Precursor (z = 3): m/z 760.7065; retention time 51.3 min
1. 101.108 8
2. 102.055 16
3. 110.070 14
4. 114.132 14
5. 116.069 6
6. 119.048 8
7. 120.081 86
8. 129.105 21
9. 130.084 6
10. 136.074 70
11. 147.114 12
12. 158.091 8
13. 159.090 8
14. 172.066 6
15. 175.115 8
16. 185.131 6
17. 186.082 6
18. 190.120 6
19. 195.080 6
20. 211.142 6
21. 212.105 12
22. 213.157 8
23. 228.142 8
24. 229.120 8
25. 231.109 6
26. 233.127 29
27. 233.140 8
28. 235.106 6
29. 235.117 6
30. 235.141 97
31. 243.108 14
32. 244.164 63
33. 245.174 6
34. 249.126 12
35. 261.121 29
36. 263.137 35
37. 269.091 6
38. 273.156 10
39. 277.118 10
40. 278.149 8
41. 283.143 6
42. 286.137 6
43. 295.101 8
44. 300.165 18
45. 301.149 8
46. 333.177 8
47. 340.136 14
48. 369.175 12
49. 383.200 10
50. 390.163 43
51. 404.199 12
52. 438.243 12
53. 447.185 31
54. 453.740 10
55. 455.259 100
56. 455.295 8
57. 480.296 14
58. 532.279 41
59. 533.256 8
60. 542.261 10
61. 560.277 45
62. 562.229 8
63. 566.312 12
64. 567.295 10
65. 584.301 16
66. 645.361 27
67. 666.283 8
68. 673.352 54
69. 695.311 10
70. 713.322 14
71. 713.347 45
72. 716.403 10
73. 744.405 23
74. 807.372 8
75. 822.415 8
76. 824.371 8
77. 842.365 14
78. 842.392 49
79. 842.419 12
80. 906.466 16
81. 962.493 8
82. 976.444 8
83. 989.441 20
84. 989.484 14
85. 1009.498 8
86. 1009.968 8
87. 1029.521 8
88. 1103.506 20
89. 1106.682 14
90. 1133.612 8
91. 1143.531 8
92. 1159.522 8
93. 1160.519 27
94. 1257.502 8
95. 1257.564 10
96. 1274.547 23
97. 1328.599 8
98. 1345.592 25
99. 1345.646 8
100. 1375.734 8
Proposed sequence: YVPYEGLLANGNFEEEPNPK
Certainty: 99%
Theoretical neutral mass: 2279.0746 Da | Error: +10.1 ppm | Measured neutral mass: 2279.098 Da | Residues whose order the peaks leave open: Y1-V2, P3-L7, P17-N18
Peak annotations:
* 455.259 = y4
* 235.141 = a2
* 120.081 = immonium F
* 136.074 = immonium Y
* 244.164 = y2
* 673.352 = int. PYEGLL
* 842.392 = y7
* 713.347 = y6
* 390.163 = int. PYE
* 263.137 = b2
* 447.185 = int. PYEG
* 233.127 = int. PY-CO
* 261.121 = int. PY
* 1160.519 = y10
* 1345.592 = y12
* 1274.547 = y11
* 989.441 = y8
* 1103.506 = y9
* 102.055 = immonium E
* 584.301 = y5
* 243.108 = int. ANG
* 147.114 = y1
* 438.243 = y4-NH3
* 277.118 = int. FE
* 101.108 = immonium K
* 822.415 = b7
* 824.371 = y7-H2O
* 1009.498 = y18 2+
* 1328.599 = y12-NH3

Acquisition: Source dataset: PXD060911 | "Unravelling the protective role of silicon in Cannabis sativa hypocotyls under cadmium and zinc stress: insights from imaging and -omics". Source organism: Cannabis sativa. Experimental condition: material: hypocotyl; treatment: cadmium + silicon. Cleaved with trypsin. Acquired on TripleTOF 6600 with CID.